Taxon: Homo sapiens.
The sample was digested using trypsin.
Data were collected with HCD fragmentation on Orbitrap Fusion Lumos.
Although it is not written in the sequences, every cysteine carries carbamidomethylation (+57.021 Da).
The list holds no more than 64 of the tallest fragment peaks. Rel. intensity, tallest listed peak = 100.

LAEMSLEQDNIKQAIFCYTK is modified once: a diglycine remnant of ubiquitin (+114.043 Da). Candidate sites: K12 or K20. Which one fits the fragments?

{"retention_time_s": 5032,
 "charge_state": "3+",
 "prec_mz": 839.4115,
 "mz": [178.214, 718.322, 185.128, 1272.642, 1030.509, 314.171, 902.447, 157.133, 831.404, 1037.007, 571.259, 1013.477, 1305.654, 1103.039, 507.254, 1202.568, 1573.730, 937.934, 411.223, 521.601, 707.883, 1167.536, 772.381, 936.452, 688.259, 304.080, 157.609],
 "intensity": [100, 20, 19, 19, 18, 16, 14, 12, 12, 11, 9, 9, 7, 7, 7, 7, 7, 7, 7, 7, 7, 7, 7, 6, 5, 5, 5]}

Ion(s) y5 at 718.322, y6 at 831.404 and y8 at 1030.509: match for K12, no match for K20. K12 bears the modification, and the peptide is LAEMSLEQDNIK(+114.04)QAIFCYTK.

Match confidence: 0.99
Peak identities: 157.133: a2, 185.128: b2, 314.171: b3, 411.223: y3, 571.259: y4, 718.322: y5, 831.404: y6, 936.452: y14(2+), 1013.477: y8-NH3, 1030.509: y8, 1272.642: y9